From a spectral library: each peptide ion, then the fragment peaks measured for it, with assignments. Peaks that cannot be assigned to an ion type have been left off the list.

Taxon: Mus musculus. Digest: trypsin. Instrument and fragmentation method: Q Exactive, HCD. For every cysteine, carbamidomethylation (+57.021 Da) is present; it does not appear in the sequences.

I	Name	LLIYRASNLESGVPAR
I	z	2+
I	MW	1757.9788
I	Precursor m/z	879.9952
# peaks
{136.08, 17%} <imm Y>
{175.12, 26%} <y1>
{326.18, 15%} <y3-NH3>
{343.21, 100%} <y3>
{390.24, 10%} <LIY internal>
{499.30, 13%} <y5>
{586.33, 33%} <y6>
{715.37, 17%} <y7>
{828.45, 14%} <y8>
{942.50, 18%} <y9>
{1029.53, 45%} <y10>
{1100.57, 64%} <y11>
END
ID confidence: firm, 99%

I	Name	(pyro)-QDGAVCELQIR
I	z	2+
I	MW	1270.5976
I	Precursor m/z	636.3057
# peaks
{101.07, 16%} <imm Q>
{102.05, 19%} <imm E>
{158.09, 7%} <y1-NH3>
{175.12, 41%} <y1>
{284.09, 29%} <b3>
{288.20, 16%} <y2>
{327.13, 30%} <a4>
{355.12, 60%} <b4>
{416.26, 12%} <y3>
{426.20, 13%} <a5>
{454.19, 12%} <b5>
{529.34, 28%} <y4>
{658.39, 34%} <y5>
{818.42, 100%} <y6>
{917.48, 21%} <y7>
END
ID confidence: firm, 99%

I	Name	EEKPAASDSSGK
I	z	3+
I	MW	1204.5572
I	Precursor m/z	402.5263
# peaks
{84.04, 24%} <imm E-H2O>
{84.08, 75%} <imm K-NH3>
{88.04, 13%} <imm D>
{101.11, 4%} <imm K>
{102.05, 9%} <a1>
{129.10, 100%} <y1-H2O>
{130.09, 17%} <y1-NH3>
{141.10, 7%} <PA-CO internal>
{147.11, 33%} <y1>
{157.06, 15%} <SS-H2O internal>
{169.10, 13%} <PA internal>
{175.07, 12%} <SS internal>
{186.12, 14%} <y2-H2O>
{203.07, 23%} <SD internal>
{204.13, 51%} <y2>
{231.10, 7%} <a2>
{240.13, 21%} <PAA internal>
{241.08, 5%} <b2-H2O>
{273.15, 6%} <y3-H2O>
{281.63, 6%} <y6-H2O^2>
{291.17, 41%} <y3>
{297.19, 8%} <KPA internal>
{360.19, 6%} <y4-H2O>
{368.23, 8%} <KPAA internal>
{369.18, 24%} <b3-H2O>
{378.20, 85%} <y4>
{410.19, 5%} <y9^2>
{466.23, 30%} <b4-H2O>
{475.21, 7%} <y5-H2O>
{493.22, 40%} <y5>
{537.27, 84%} <b5-H2O>
{562.24, 14%} <y6-H2O>
{580.26, 48%} <y6>
{608.30, 24%} <b6-H2O>
{651.29, 12%} <y7>
{819.38, 9%} <y9>
END
ID confidence: firm, 99%